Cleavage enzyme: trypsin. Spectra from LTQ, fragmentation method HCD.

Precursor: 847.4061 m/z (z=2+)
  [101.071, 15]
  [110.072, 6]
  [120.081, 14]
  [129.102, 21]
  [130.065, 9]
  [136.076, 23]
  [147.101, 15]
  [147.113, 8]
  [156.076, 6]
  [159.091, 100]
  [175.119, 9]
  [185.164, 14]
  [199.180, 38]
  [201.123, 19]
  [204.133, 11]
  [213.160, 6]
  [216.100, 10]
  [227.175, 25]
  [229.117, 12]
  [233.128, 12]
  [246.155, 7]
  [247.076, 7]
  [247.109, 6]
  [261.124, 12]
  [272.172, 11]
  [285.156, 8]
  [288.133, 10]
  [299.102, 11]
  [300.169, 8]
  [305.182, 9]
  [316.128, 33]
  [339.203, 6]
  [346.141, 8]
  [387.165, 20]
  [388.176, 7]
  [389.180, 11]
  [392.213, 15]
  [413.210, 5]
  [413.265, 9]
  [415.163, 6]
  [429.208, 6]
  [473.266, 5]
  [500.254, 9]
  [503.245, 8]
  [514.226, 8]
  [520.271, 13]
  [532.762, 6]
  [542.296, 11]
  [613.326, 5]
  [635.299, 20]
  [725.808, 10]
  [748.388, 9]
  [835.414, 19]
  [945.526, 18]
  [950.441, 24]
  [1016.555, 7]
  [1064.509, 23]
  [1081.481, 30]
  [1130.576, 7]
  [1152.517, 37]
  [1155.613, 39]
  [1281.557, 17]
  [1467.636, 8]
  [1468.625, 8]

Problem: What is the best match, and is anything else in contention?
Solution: LLWEAMDSIDQSTGK
Match confidence: very strong

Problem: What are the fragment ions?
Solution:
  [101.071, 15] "imm Q"
  [110.072, 6] "?"
  [120.081, 14] "?"
  [129.102, 21] "y1-H2O"
  [130.065, 9] "?"
  [136.076, 23] "?"
  [147.101, 15] "?"
  [147.113, 8] "y1"
  [156.076, 6] "?"
  [159.091, 100] "imm W"
  [175.119, 9] "?"
  [185.164, 14] "?"
  [199.180, 38] "a2"
  [201.123, 19] "internal SI"
  [204.133, 11] "y2"
  [213.160, 6] "?"
  [216.100, 10] "?"
  [227.175, 25] "b2"
  [229.117, 12] "internal ID"
  [233.128, 12] "?"
  [246.155, 7] "?"
  [247.076, 7] "internal MD"
  [247.109, 6] "?"
  [261.124, 12] "?"
  [272.172, 11] "?"
  [285.156, 8] "?"
  [288.133, 10] "internal WE-CO"
  [299.102, 11] "?"
  [300.169, 8] "internal LW"
  [305.182, 9] "y3"
  [316.128, 33] "internal WE"
  [339.203, 6] "?"
  [346.141, 8] "?"
  [387.165, 20] "internal WEA"
  [388.176, 7] "?"
  [389.180, 11] "?"
  [392.213, 15] "y4"
  [413.210, 5] "?"
  [413.265, 9] "?"
  [415.163, 6] "?"
  [429.208, 6] "?"
  [473.266, 5] "?"
  [500.254, 9] "?"
  [503.245, 8] "y5-NH3"
  [514.226, 8] "?"
  [520.271, 13] "y5"
  [532.762, 6] "?"
  [542.296, 11] "b4"
  [613.326, 5] "?"
  [635.299, 20] "y6"
  [725.808, 10] "y13-NH3++"
  [748.388, 9] "y7"
  [835.414, 19] "y8"
  [945.526, 18] "?"
  [950.441, 24] "y9"
  [1016.555, 7] "?"
  [1064.509, 23] "?"
  [1081.481, 30] "y10"
  [1130.576, 7] "?"
  [1152.517, 37] "y11"
  [1155.613, 39] "?"
  [1281.557, 17] "y12"
  [1467.636, 8] "y13"
  [1468.625, 8] "?"

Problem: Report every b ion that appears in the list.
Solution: b2 and b4.

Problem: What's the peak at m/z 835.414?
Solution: m/z: 835.414 | Ion: y8 | Description: the last 8 residues (SIDQSTGK), charge 1+

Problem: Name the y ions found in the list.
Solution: y1, y2, y3, y4, y5, y6, y7, y8, y9, y10, y11, y12 and y13.

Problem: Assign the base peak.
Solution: The annotation at m/z 159.091 is imm W, which stands for the immonium ion of tryptophan.